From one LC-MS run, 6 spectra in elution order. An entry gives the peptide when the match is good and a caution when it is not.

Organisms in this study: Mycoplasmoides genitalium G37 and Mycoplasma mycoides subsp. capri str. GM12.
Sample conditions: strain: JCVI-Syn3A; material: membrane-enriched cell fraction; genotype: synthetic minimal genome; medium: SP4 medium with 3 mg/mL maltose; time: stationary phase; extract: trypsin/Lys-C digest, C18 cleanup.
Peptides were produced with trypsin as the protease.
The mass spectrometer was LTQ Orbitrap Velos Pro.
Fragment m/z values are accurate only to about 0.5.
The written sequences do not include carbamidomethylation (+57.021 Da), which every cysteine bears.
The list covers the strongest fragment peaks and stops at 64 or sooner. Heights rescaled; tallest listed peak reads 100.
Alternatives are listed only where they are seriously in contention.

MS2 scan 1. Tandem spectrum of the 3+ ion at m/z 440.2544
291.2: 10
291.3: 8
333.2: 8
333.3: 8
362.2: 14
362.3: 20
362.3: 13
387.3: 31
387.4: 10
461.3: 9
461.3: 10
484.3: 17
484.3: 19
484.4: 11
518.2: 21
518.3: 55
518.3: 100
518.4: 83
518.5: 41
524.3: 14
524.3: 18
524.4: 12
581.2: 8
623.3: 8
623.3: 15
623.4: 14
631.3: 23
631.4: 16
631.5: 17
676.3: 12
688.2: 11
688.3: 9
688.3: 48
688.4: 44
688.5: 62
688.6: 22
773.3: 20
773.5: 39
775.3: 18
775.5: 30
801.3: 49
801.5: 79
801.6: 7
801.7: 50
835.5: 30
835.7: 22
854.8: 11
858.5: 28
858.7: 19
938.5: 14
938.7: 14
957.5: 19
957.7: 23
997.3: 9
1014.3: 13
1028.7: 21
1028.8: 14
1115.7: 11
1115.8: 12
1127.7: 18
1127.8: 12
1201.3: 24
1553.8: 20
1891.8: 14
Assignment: KGNALFGIGVASGK
Est. probability: 0.99
Mods: none | Precursor mass error: +0.7 ppm | Share of listed intensity explained: 26% | Residues the ladder does not order: K1-L5, F6-I8, G13-K14
Labelled peaks:
* 291.2 = y3
* 362.3 = y4
* 461.3 = y5
* 484.3 = b5
* 518.3 = y6
* 631.3 = y7 or b6
* 688.3 = y8 or b7
* 801.5 = b8
* 835.5 = y9
* 858.5 = b9
* 957.7 = b10
* 1028.7 = b11
* 1115.8 = b12

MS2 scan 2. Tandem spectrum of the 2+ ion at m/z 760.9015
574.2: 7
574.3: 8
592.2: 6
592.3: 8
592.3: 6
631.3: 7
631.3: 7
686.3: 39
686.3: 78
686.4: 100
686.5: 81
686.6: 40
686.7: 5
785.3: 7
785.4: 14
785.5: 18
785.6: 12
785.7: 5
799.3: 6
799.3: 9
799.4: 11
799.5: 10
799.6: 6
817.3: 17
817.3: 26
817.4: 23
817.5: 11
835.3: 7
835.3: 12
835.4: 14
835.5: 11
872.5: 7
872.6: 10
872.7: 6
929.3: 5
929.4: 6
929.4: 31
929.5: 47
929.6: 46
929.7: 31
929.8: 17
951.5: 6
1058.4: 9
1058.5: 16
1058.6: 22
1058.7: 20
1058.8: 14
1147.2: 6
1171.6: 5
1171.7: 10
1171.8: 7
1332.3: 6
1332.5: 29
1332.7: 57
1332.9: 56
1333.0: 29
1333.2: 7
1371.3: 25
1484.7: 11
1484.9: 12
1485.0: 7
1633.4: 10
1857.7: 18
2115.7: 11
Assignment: STPYAAQLISEAAAK
Est. probability: 0.45
Other candidates: STPYAALQISEAAAK 0.15
The peaks leave doubt about the order of one residue pair.
Labelled peaks (first sequence):
* 574.3 = b6-NH3
* 785.5 = y8-NH3
* 1332.7 = y13

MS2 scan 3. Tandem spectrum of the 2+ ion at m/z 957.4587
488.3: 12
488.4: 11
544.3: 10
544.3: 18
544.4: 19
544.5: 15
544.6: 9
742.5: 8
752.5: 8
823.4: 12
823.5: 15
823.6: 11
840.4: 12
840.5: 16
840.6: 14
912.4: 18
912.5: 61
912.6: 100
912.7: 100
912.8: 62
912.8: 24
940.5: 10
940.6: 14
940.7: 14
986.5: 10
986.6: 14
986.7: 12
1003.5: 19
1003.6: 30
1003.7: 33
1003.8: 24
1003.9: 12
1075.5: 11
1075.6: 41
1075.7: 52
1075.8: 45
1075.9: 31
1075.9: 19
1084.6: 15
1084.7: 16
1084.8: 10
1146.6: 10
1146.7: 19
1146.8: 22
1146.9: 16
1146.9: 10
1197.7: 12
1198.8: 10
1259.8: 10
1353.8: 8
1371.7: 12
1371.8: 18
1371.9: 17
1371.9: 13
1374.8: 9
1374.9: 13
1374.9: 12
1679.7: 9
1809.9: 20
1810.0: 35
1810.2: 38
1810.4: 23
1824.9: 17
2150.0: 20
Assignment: NVDCDIIDLNLGCPAPK
Est. probability: 0.60
Labelled peaks:
* 742.5 = y7
* 1084.7 = y10
* 1197.7 = y11
* 1198.8 = y11 isotope

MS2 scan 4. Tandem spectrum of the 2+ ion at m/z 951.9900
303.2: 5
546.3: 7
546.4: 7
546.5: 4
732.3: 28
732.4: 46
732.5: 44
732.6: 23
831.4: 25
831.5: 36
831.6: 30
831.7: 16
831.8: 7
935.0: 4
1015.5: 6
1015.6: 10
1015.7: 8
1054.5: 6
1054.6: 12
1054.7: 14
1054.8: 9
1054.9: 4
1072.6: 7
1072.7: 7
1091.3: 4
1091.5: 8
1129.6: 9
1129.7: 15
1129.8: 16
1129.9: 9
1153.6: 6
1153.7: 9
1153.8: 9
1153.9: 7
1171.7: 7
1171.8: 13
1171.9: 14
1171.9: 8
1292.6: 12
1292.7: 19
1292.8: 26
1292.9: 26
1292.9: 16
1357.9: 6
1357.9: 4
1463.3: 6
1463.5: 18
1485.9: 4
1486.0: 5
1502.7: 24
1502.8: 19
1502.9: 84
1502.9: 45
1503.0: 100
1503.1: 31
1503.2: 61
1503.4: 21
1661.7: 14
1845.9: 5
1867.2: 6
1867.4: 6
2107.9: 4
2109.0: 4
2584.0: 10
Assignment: ETGLPIYNAIVWQDQR
Est. probability: 0.90
Mods: none | Precursor mass error: +1.0 ppm | Share of listed intensity explained: 28% | Residues the ladder does not order: E1-L4, P5-I6, A9-I10, Q15-R16
Labelled peaks:
* 303.2 = y2
* 546.3 = y4
* 732.4 = y5
* 831.5 = y6
* 1015.6 = y8
* 1054.7 = b10-H2O
* 1072.6 = b10
* 1129.8 = y9
* 1153.8 = b11-H2O
* 1171.9 = b11
* 1292.9 = y10
* 1357.9 = b12
* 1486.0 = b13
* 1503.0 = y12

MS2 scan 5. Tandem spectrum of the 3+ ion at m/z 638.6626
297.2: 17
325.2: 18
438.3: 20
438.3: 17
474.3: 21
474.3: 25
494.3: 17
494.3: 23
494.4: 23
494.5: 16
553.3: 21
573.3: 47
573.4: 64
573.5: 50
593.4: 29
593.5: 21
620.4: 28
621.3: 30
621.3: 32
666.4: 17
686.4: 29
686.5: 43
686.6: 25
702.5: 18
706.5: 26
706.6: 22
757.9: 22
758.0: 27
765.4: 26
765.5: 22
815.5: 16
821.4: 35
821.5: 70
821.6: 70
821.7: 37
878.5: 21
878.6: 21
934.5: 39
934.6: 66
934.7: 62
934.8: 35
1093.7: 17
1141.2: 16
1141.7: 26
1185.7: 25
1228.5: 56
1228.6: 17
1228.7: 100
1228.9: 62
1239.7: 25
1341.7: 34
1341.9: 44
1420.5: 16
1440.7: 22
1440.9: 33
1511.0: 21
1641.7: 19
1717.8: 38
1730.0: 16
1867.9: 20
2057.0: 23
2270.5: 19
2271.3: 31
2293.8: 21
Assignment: ALEASDNNIDNAIVWLR
Est. probability: 0.90
Mods: none | Precursor mass error: +0.9 ppm | Share of listed intensity explained: 20% | Residues the ladder does not order: A1-L2, E3-A4, S5-N8, D10-A12, W15-R17
Labelled peaks:
* 474.3 = y3
* 494.3 = y8^2+
* 573.4 = y4
* 686.5 = y5
* 765.4 = y13^2+
* 815.5 = b8
* 1228.7 = b12
* 1341.9 = b13
* 1440.9 = b14
* 1730.0 = y15

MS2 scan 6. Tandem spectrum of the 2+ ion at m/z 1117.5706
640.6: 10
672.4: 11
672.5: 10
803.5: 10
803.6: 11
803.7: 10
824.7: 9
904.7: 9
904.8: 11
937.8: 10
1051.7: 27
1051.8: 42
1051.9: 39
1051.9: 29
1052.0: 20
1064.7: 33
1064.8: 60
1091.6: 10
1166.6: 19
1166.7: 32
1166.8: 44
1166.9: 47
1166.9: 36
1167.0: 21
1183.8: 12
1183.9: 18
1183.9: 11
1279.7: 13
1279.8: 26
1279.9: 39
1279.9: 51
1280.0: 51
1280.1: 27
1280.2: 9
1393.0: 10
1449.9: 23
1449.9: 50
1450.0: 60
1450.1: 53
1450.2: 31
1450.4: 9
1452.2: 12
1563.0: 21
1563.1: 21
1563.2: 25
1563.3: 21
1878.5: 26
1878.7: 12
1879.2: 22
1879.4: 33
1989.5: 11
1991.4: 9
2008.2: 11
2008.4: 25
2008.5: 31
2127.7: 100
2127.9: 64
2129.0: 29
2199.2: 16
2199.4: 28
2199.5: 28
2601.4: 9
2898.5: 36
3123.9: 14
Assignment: ILESNDLGLLDFTYEINHK
Est. probability: 0.90
Mods: none | Precursor mass error: -0.0 ppm | Share of listed intensity explained: 22% | Residues the ladder does not order: S4-D6, E15-K19
Labelled peaks:
* 640.6 = y5
* 672.4 = b6
* 803.6 = y6
* 824.7 = b8-H2O
* 904.8 = y7
* 937.8 = b9-H2O
* 1051.8 = y8
* 1166.9 = y9
* 1183.9 = b11
* 1279.9 = y10
* 1393.0 = y11
* 1450.0 = y12
* 1563.2 = y13
* 1879.2 = y16
* 1991.4 = y17-NH3
* 2008.4 = y17